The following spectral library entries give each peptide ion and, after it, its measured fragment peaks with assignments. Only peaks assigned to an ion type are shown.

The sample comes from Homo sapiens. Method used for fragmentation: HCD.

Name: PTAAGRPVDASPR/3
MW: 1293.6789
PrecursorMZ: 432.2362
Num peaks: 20
145.098 1 int(TA-CO)
171.114 21 a2
173.093 3 int(TA)
175.120 5 y1
181.098 6 b2-H2O
199.109 13 b2
252.136 3 b3-H2O
255.147 8 y2-NH3
272.172 2 y2
356.207 3 int(AAGR)
430.243 37 y4
477.763 8 y9++
513.281 21 y10++
545.270 5 y5
548.800 82 y11++
590.319 6 y12-H2O++
590.818 6 y12-H2O++ 13C
599.324 100 y12++
741.393 14 y7
937.483 1 y9-NH3
Match probability: 99%